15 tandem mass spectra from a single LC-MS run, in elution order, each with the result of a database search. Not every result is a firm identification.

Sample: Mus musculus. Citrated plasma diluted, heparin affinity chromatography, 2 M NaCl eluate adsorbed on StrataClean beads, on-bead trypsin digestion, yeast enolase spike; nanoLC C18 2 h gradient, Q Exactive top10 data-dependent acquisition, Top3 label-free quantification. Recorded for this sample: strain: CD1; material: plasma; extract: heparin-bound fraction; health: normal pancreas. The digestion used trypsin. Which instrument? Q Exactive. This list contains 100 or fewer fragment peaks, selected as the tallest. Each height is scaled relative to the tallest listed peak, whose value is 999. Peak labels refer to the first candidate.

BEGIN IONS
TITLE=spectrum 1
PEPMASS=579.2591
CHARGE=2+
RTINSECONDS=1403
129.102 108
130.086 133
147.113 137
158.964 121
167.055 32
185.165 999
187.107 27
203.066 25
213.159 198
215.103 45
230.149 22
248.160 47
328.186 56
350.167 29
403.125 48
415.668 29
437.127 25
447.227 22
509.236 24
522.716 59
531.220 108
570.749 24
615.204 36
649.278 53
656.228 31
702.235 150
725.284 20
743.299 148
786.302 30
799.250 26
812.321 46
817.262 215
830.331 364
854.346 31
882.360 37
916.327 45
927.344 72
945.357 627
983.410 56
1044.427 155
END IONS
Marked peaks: {"129.102": "y1-H2O", "130.086": "y1-NH3", "147.113": "y1", "185.165": "a2", "187.107": "internal-VD-CO", "203.066": "internal-DS", "213.159": "b2", "215.103": "internal-VD", "230.149": "y2-H2O", "248.160": "y2", "328.186": "b3", "415.668": "y7++", "437.127": "internal-DSPD[+21.9819]", "509.236": "y4", "522.716": "y9++", "570.749": "precursor-NH3++", "649.278": "b6", "725.284": "y6-H2O", "743.299": "y6", "812.321": "y7-H2O", "830.331": "y7", "927.344": "y8-H2O", "945.357": "y8", "1044.427": "y9"}
Top candidate: LVDSPDC[+57.0215]TTK with a sodium ion in place of a proton (+21.982 Da); the site is not settled - 90%

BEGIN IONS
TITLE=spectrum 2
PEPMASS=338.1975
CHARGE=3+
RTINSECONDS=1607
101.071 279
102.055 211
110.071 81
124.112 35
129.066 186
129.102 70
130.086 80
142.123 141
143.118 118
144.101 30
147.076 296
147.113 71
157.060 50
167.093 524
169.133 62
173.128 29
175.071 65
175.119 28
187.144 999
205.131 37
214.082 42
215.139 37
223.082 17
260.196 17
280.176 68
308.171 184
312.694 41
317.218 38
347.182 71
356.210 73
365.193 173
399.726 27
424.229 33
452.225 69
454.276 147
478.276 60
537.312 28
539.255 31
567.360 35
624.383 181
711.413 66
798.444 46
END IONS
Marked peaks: {"110.071": "imm. H", "129.102": "y1-H2O", "130.086": "y1-NH3", "147.113": "y1", "187.144": "a2", "215.139": "b2", "260.196": "y2", "312.694": "y5++", "356.210": "y6++", "365.193": "internal-GIH[+57.0215]", "399.726": "y7++", "452.225": "internal-SGIH[+57.0215]", "454.276": "y3", "478.276": "internal-GIH[+57.0215]L", "567.360": "y4", "624.383": "y5", "711.413": "y6", "798.444": "y7"}
Top candidate: TISSGIH[+57.0215]LK - 75%; else another sequence or form - 25%

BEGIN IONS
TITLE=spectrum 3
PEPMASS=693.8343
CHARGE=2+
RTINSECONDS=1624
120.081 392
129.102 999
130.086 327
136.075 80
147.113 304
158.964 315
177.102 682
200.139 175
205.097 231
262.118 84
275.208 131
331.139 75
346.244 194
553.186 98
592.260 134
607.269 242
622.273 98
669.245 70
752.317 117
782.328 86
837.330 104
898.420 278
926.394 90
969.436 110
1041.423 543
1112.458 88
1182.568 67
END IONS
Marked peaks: {"120.081": "imm. F", "129.102": "y1-H2O", "130.086": "y1-NH3", "147.113": "y1", "177.102": "a2", "200.139": "internal-AK", "205.097": "b2", "262.118": "b3", "275.208": "y2", "346.244": "y3", "898.420": "y8", "926.394": "b9", "1041.423": "b10", "1112.458": "b11", "1182.568": "y11"}
Top candidate: GFGNIATNEDAKK and a sodium ion in place of a proton (+21.982 Da), position not fixed by the fragments - 90%

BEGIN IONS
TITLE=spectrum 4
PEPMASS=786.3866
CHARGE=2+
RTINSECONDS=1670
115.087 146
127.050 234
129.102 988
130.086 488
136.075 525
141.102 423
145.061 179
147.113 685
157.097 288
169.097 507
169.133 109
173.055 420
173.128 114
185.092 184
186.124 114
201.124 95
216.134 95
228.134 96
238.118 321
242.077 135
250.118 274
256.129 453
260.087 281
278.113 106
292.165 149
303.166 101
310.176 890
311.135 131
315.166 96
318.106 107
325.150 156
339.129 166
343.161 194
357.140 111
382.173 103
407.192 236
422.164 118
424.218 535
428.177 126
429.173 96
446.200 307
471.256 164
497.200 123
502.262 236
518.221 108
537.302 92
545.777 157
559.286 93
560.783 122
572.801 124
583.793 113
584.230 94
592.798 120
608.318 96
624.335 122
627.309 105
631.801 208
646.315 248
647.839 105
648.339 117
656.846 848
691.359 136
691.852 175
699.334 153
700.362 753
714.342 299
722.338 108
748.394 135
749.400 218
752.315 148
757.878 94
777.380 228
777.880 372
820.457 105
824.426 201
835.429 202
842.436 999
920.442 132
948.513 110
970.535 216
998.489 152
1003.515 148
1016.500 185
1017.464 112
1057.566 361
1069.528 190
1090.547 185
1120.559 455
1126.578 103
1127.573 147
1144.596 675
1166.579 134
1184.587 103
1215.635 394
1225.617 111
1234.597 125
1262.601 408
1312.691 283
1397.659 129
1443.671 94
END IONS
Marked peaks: no ion series assigned
Top candidate: unidentified

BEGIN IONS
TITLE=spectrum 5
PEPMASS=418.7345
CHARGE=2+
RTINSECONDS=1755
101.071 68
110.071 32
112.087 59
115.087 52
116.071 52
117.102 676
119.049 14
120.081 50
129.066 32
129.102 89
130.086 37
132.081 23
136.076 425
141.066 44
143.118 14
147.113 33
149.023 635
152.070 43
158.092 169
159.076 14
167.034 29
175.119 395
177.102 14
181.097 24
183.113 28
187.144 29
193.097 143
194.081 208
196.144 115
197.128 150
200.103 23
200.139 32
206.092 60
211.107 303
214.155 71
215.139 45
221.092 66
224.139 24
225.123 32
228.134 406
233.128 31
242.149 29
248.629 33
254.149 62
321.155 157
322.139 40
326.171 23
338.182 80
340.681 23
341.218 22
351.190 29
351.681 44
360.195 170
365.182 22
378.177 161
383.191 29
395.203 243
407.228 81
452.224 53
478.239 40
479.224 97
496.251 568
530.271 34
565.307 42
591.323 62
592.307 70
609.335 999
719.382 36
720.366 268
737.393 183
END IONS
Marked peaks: {"101.071": "imm. Q", "112.087": "imm. R-NH3", "136.076": "imm. Y", "141.066": "internal-TG-H2O", "158.092": "y1-NH3", "159.076": "internal-TG", "175.119": "y1", "187.144": "internal-LT-CO", "193.097": "internal-GY-CO", "197.128": "internal-LT-H2O", "200.139": "a2", "211.107": "b2-NH3", "214.155": "internal-QL-CO", "215.139": "internal-LT", "221.092": "internal-GY", "228.134": "b2", "242.149": "internal-QL", "248.629": "y4++", "321.155": "y2-NH3", "322.139": "internal-TGY", "338.182": "y2", "341.218": "b3", "360.195": "y6-H2O++", "378.177": "y3-NH3", "395.203": "y3", "478.239": "y4-H2O", "479.224": "y4-NH3", "496.251": "y4", "591.323": "y5-H2O", "592.307": "y5-NH3", "609.335": "y5", "719.382": "y6-H2O", "720.366": "y6-NH3", "737.393": "y6"}
Top candidate: VQLTGYR - 99%
PTMs: none; Precursor mass error: -0.9 ppm; Cleavages seen: 6 of 6; Specificity: one end was not made by the enzyme; Residues whose order the peaks leave open: none

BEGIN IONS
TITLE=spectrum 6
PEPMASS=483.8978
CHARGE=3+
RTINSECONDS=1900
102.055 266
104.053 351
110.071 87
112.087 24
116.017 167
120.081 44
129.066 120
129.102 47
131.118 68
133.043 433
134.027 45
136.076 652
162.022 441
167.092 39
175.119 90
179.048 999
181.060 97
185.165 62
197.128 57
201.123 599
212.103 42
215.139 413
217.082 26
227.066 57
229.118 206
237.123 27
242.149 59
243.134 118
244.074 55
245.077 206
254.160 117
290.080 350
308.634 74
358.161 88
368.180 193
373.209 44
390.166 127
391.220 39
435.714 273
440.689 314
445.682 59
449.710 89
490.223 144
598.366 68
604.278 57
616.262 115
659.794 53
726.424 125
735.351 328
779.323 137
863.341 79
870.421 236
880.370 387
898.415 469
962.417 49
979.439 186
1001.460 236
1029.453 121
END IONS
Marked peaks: {"102.055": "imm. E", "110.071": "imm. H", "112.087": "imm. R-NH3", "133.043": "imm. C(cam)", "136.076": "imm. Y", "175.119": "y1", "215.139": "a2", "243.134": "b2", "308.634": "y4++", "358.161": "b3", "390.166": "y5++", "440.689": "y6++", "490.223": "y7++", "604.278": "y9++", "616.262": "y4", "659.794": "y10-H2O++", "779.323": "y5", "863.341": "y6-NH3", "880.370": "y6", "962.417": "y7-NH3", "979.439": "y7"}
Top candidate: LEDIVTYH[+57.0215]C[+57.0215]SR - 75%; else another sequence or form - 25%

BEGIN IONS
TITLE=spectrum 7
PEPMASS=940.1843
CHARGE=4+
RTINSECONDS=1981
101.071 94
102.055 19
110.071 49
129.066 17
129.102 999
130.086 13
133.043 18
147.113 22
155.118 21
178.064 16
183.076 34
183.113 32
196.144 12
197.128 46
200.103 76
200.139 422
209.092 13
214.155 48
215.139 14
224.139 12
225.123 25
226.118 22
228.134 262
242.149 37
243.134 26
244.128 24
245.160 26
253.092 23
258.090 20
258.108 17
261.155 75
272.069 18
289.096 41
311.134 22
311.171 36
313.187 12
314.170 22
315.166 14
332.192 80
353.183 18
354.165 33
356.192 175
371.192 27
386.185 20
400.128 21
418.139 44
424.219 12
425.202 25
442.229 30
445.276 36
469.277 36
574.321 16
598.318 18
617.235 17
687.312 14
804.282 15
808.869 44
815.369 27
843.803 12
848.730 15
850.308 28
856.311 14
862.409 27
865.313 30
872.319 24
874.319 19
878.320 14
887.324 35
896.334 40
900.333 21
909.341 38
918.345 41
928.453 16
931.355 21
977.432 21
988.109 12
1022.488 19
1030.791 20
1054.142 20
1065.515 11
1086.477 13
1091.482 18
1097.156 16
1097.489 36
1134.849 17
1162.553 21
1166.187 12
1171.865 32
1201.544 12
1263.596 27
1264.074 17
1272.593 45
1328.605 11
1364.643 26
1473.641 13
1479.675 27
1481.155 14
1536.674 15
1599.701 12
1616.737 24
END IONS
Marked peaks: {"101.071": "imm. Q", "102.055": "imm. E", "110.071": "imm. H", "129.102": "a1", "130.086": "y1-NH3", "133.043": "imm. C(cam)", "147.113": "y1", "200.103": "internal-AQ", "200.139": "a2", "214.155": "internal-QL-CO", "215.139": "internal-LE-CO", "225.123": "internal-LE-H2O", "228.134": "b2", "242.149": "internal-QL", "243.134": "internal-LE", "244.128": "y2-NH3", "253.092": "internal-HD", "258.090": "internal-PC[+57.0215]", "258.108": "internal-QE", "261.155": "y2", "289.096": "internal-QC[+57.0215]", "313.187": "internal-AQL", "314.170": "internal-LEA", "315.166": "y3-NH3", "332.192": "y3", "353.183": "internal-QLE-H2O", "356.192": "b3", "371.192": "internal-QLE", "386.185": "internal-PC[+57.0215]K", "400.128": "internal-C[+57.0215]QE-H2O", "418.139": "internal-C[+57.0215]QE", "442.229": "internal-AQLE", "445.276": "y4", "469.277": "b4", "574.321": "y5", "598.318": "b5", "687.312": "internal-PC[+57.0215]KDSV", "808.869": "y14++", "848.730": "y22+++", "862.409": "y7", "977.432": "y8", "1022.488": "y18++", "1054.142": "y27+++", "1097.156": "y28+++", "1097.489": "y28+++ M+1", "1134.849": "y29+++", "1162.553": "y10", "1263.596": "y11", "1264.074": "y22-NH3++", "1272.593": "y22++", "1328.605": "y23-NH3++", "1364.643": "y12", "1479.675": "y13", "1481.155": "y25++", "1536.674": "y26-NH3++", "1616.737": "y14"}
Top candidate: [+57.0215]-VAQLEAQC[+57.0215]QEPC[+57.0215]KDSVQIHDTTGKDC[+57.0215]QEIANK - 70%; else another sequence or form - 30%

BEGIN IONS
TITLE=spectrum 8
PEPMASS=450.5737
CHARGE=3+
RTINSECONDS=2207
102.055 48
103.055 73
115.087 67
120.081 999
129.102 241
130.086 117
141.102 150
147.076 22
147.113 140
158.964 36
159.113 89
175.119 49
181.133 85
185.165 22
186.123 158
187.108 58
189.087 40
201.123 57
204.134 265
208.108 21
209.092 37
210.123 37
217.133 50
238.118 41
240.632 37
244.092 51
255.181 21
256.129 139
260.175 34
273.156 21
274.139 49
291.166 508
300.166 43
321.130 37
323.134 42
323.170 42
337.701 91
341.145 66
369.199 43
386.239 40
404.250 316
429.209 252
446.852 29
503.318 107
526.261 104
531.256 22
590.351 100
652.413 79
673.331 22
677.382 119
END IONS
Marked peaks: {"102.055": "imm. E", "120.081": "imm. F", "129.102": "y1-H2O", "130.086": "y1-NH3", "147.113": "y1", "186.123": "b1", "187.108": "y2-NH3", "201.123": "internal-LS", "204.134": "y2", "244.092": "internal-NE", "273.156": "y3-H2O", "274.139": "y3-NH3", "291.166": "y3", "300.166": "b2", "323.134": "internal-NEP-H2O", "341.145": "internal-NEP", "386.239": "y4-H2O", "404.250": "y4", "429.209": "b3", "503.318": "y5", "526.261": "b4", "590.351": "y6", "673.331": "b5", "677.382": "y7"}
Top candidate: [+57.0215]-KNEPFSSVLSGK - 75%; else K[+57.0215]NEPFSSVLSGK - 10%; else another sequence or form - 15%
The site of the modification is ambiguous.

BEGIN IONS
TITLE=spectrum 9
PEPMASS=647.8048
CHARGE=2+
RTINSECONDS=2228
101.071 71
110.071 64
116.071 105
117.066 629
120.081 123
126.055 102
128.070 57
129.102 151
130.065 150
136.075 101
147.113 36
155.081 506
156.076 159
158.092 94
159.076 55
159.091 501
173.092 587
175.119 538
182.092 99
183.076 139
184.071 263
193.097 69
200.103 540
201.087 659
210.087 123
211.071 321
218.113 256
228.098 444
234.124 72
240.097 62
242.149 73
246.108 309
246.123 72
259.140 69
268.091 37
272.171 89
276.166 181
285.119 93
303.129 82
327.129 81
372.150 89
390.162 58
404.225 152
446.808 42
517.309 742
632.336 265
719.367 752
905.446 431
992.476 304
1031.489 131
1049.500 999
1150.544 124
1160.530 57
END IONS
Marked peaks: {"101.071": "imm. Q", "117.066": "a1", "158.092": "y1-NH3", "159.076": "internal-TG", "159.091": "imm. W", "175.119": "y1", "218.113": "a2", "228.098": "b2-H2O", "242.149": "internal-LQ", "246.108": "b2", "259.140": "y2-NH3", "276.166": "y2", "285.119": "b3-H2O", "303.129": "b3", "372.150": "b4-H2O", "390.162": "b4", "404.225": "y3", "517.309": "y4", "632.336": "y5", "719.367": "y6", "905.446": "y7", "992.476": "y8", "1031.489": "y9-H2O", "1049.500": "y9", "1150.544": "y10"}
Top candidate: [+57.0215]-STGSWSDLQTR - 85%; else another sequence or form - 15%
PTMs: carbamidomethylation on the N-terminus; Precursor mass error: +0.1 ppm; Cleavages seen: 10 of 10; Residues whose order the peaks leave open: none

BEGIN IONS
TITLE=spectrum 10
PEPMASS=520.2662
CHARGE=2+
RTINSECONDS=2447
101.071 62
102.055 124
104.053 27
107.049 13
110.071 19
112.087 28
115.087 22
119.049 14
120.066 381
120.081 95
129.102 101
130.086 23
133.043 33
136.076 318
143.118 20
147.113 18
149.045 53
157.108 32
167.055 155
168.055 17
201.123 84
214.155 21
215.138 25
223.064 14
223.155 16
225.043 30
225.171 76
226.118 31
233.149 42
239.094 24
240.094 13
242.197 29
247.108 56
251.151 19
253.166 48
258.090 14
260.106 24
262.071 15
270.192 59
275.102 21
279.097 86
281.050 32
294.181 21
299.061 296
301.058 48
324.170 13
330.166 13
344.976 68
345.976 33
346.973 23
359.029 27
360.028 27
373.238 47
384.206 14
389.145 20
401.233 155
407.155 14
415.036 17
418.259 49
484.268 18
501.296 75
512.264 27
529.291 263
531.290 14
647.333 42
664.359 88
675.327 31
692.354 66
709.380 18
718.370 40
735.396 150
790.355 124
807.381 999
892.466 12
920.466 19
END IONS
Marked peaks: {"101.071": "imm. Q", "102.055": "y1-H2O", "104.053": "imm. M", "112.087": "imm. R-NH3", "120.066": "y1", "136.076": "imm. Y", "215.138": "y2-H2O", "233.149": "y2", "242.197": "a2", "253.166": "b2-NH3", "260.106": "internal-MQ", "270.192": "b2", "279.097": "internal-YD", "330.166": "y3-H2O", "373.238": "a3", "384.206": "b3-NH3", "401.233": "b3", "407.155": "internal-QYD", "501.296": "a4", "512.264": "b4-NH3", "529.291": "b4", "664.359": "a5", "675.327": "b5-NH3", "692.354": "b5", "790.355": "b6-NH3", "807.381": "b6", "892.466": "a7", "920.466": "b7"}
Top candidate: RLMQYDIT - 99%
PTMs: none; Precursor mass error: +1.0 ppm; Cleavages seen: 6 of 7; Specificity: one end was not made by the enzyme; Residues whose order the peaks leave open: R1-L2

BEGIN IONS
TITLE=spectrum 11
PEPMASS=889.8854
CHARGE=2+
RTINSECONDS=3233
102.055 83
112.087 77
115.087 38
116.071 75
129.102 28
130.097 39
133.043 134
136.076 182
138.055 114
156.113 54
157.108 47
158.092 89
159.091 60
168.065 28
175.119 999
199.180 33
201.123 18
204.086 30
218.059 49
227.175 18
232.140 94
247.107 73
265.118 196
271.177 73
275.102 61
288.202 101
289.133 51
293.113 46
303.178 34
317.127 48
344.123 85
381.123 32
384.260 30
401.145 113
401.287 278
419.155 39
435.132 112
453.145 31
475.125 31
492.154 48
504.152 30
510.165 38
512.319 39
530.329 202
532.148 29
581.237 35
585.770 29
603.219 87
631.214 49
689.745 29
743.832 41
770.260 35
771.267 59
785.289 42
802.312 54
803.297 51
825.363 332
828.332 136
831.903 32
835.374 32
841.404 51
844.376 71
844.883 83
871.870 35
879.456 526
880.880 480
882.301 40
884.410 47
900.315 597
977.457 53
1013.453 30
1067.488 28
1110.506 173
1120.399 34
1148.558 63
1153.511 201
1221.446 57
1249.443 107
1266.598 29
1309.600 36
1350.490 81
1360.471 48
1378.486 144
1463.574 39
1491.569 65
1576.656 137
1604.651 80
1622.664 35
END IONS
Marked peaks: no ion series assigned
Top candidate: unassigned

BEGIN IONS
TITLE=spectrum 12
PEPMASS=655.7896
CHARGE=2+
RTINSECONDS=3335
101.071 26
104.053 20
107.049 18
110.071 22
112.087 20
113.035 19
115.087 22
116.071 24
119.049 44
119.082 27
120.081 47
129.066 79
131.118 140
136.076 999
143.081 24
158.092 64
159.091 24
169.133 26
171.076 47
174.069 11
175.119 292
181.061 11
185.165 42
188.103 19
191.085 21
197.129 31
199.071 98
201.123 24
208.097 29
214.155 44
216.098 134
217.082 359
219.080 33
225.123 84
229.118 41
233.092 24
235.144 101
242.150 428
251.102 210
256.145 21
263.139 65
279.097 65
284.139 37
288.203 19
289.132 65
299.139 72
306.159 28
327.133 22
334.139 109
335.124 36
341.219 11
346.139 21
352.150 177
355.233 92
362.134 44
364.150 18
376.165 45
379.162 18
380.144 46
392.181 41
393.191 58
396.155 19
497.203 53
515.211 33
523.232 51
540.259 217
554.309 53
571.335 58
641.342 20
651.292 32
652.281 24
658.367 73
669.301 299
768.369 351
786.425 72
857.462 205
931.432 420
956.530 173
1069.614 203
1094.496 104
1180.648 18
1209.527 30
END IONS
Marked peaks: {"104.053": "imm. M", "112.087": "imm. R-NH3", "120.081": "imm. F", "136.076": "imm. Y", "158.092": "y1-NH3", "175.119": "y1", "191.085": "internal-SM-CO", "199.071": "b2-H2O", "201.123": "internal-VE-CO", "217.082": "b2", "219.080": "internal-SM", "229.118": "internal-VE", "235.144": "internal-YV-CO", "251.102": "internal-N[+0.9840]Y-CO", "263.139": "internal-YV", "279.097": "internal-N[+0.9840]Y", "289.132": "y2-NH3", "299.139": "internal-YY-CO", "306.159": "y2", "327.133": "internal-YY", "346.139": "internal-EFS-H2O", "352.150": "a3", "362.134": "b3-H2O", "364.150": "internal-EFS", "376.165": "y3-NH3", "380.144": "b3", "392.181": "internal-YVE", "393.191": "y3", "523.232": "y4-NH3", "540.259": "y4", "651.292": "y5-H2O", "652.281": "y5-NH3", "669.301": "y5", "768.369": "y6", "931.432": "y7", "1094.496": "y8", "1209.527": "y9"}
Top candidate: TN[+0.9840]YYVEFSMR - 99%
PTMs: deamidation on N2; Precursor mass error: -0.2 ppm; Cleavages seen: 9 of 9; Residues whose order the peaks leave open: none

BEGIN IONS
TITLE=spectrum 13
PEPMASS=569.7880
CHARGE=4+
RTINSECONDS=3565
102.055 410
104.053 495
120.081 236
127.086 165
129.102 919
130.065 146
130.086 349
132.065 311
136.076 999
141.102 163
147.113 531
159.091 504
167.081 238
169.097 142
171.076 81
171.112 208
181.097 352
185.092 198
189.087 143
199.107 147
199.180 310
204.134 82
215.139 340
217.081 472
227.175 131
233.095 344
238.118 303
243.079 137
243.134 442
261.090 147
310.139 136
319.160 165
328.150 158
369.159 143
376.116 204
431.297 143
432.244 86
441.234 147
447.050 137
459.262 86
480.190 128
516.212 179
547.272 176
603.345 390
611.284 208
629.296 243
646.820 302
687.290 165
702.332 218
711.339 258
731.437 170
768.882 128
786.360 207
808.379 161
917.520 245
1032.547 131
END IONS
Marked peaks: {"102.055": "imm. E", "104.053": "imm. M", "129.102": "y1-H2O", "130.086": "y1-NH3", "147.113": "y1", "159.091": "imm. W", "310.139": "internal-PTE-H2O", "328.150": "internal-PTE", "369.159": "b4-H2O", "376.116": "internal-MED", "431.297": "y3", "441.234": "internal-PTEL", "459.262": "y7++", "516.212": "b5", "603.345": "y5", "611.284": "b6-H2O", "629.296": "b6", "646.820": "y10++", "702.332": "y11-H2O++", "711.339": "y11++", "731.437": "y6", "917.520": "y7", "1032.547": "y8"}
Top candidate: MGPTELLIEMEDWKGDK[+57.0215]VK - 70%; else another sequence or form - 30%

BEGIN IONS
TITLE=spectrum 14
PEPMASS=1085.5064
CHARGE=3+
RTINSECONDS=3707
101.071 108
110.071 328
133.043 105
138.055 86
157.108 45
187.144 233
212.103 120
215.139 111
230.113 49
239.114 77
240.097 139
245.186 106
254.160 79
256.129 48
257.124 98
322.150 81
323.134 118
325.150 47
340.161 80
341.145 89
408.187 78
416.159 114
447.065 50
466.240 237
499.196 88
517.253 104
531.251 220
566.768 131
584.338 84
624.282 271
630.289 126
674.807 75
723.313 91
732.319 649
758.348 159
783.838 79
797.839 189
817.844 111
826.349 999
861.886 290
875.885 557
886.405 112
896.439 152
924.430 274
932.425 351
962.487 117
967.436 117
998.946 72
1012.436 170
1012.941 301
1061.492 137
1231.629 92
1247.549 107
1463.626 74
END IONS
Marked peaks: {"101.071": "imm. Q", "110.071": "imm. H", "133.043": "imm. C(cam)", "187.144": "internal-TL-CO", "212.103": "internal-QT-H2O", "215.139": "internal-TL", "230.113": "internal-QT", "245.186": "y2", "254.160": "b2", "256.129": "internal-PTG", "257.124": "internal-QQ", "341.145": "internal-PDAG", "416.159": "internal-C[+57.0215]PTG", "466.240": "b4", "531.251": "b10++", "566.768": "b11++", "584.338": "y5-H2O", "624.282": "b12++", "630.289": "internal-PTGC[+57.0215]TL", "674.807": "b13++", "723.313": "b14-H2O++", "732.319": "b14++", "797.839": "b15++", "817.844": "b16-NH3++", "826.349": "b16++", "875.885": "b17++", "896.439": "a9", "924.430": "b9", "932.425": "b18++", "1012.436": "b19++", "1012.941": "b19++ M+1", "1061.492": "b10", "1231.629": "y11", "1247.549": "b12", "1463.626": "b14"}
Top candidate: RPPDAGGC[+57.0215]LHADTDMGVLC[+57.0215]PTGC[+57.0215]TLQQTLL - 90%
PTMs: carbamidomethylation on C8, carbamidomethylation on C19 and carbamidomethylation on C23; Precursor mass error: -0.4 ppm; Cleavages seen: 14 of 29; Specificity: one end was not made by the enzyme; Residues whose order the peaks leave open: R1-P2, P3-D4, A5-L9, P20-T28

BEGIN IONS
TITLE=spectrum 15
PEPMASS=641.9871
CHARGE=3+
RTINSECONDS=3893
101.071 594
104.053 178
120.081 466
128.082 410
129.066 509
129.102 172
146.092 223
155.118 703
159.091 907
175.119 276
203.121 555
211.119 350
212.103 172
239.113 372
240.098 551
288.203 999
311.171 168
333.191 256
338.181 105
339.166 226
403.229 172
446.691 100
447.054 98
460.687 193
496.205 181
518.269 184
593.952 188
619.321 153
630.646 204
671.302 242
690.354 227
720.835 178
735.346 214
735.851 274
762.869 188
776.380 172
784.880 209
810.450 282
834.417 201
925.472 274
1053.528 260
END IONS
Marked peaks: {"101.071": "a1", "129.102": "y1-H2O", "159.091": "imm. W", "239.113": "b2-H2O", "240.098": "b2-NH3", "333.191": "y2", "338.181": "b3-H2O", "339.166": "b3-NH3", "518.269": "y4", "619.321": "y5", "690.354": "y6", "735.346": "y13++", "735.851": "y13++ M+1", "784.880": "y14++", "834.417": "y15++"}
Top candidate: QQVVSVEEALLATGQWK, carrying a calcium ion in place of two protons (+37.947 Da) at an undetermined site - 40%; else another sequence or form - 60%